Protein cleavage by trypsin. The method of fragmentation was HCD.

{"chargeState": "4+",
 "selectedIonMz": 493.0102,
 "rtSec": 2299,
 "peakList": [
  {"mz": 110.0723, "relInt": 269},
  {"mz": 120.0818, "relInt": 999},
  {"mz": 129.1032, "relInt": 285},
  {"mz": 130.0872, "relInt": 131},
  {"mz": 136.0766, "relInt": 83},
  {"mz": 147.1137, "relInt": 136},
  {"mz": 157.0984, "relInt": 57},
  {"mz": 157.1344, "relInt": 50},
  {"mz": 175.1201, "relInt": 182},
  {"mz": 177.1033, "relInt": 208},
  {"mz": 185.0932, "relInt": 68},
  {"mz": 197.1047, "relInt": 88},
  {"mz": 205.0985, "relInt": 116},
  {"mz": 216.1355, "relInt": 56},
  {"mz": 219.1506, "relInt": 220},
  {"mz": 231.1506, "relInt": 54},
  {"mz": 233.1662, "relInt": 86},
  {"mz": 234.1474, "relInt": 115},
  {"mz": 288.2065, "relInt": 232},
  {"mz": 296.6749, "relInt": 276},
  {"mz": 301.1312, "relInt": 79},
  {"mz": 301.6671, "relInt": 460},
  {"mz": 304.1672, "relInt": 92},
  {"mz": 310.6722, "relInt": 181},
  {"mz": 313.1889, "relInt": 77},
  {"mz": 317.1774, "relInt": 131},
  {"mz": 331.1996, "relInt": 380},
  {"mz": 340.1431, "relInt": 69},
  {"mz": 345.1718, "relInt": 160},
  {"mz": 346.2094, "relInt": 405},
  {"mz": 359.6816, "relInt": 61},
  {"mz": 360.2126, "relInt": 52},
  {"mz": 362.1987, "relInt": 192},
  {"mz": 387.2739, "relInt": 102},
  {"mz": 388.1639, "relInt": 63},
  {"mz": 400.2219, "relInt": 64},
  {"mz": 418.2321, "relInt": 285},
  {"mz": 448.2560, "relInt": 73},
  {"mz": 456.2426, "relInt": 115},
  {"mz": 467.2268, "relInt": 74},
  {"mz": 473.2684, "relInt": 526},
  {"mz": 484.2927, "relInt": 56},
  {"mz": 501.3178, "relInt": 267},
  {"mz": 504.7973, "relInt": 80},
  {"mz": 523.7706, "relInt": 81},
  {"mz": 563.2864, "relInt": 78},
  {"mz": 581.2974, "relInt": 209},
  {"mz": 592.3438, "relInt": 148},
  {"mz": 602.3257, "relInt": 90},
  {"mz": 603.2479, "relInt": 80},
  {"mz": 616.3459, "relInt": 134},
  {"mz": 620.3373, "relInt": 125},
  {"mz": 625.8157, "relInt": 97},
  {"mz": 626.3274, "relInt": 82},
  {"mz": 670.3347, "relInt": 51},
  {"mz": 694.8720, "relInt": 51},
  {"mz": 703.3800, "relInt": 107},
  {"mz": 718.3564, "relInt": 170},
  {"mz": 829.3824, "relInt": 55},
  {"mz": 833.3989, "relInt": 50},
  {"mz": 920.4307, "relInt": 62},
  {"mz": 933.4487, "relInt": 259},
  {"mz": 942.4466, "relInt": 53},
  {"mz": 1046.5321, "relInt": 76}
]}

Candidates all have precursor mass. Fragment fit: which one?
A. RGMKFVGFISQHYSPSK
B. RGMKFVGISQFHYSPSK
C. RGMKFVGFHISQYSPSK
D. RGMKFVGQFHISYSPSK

Chosen: A (RGMKFVGFISQHYSPSK).

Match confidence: almost certain, 99%
Identified fragments: 110.0723 -> imm. H, 120.0818 -> imm. F, 129.1032 -> y1-H2O, 130.0872 -> y1-NH3, 136.0766 -> imm. Y, 147.1137 -> y1, 157.0984 -> y3-H2O 2+, 177.1033 -> internal-GF-CO, 185.0932 -> internal-SP, 197.1047 -> b2-NH3, 205.0985 -> internal-GF, 216.1355 -> y2-H2O, 234.1474 -> y2, 301.1312 -> internal-HY, 301.6671 -> b5-H2O 2+, 304.1672 -> internal-FVG, 310.6722 -> b5 2+, 313.1889 -> y3-H2O, 317.1774 -> a3, 331.1996 -> y3, 345.1718 -> b3, 359.6816 -> y6 2+, 388.1639 -> internal-HYS, 400.2219 -> y4-H2O, 418.2321 -> y4, 456.2426 -> b4-NH3, 467.2268 -> y8 2+, 473.2684 -> b4, 523.7706 -> y9 2+, 563.2864 -> y5-H2O, 581.2974 -> y5, 592.3438 -> a5, 602.3257 -> b5-H2O, 620.3373 -> b5, 625.8157 -> y11 2+, 694.8720 -> b12 2+, 718.3564 -> y6, 829.3824 -> y7-NH3, 933.4487 -> y8, 1046.5321 -> y9
Apparently also in the isolation window: LAQHNSFSGFSSSDNVLR, charge 4, m/z 492.24; its peaks: 175.1201 -> y1, 288.2065 -> y2, 387.2739 -> y3, 501.3178 -> y4, 616.3459 -> y5, 703.3800 -> y6, 942.4466 -> b9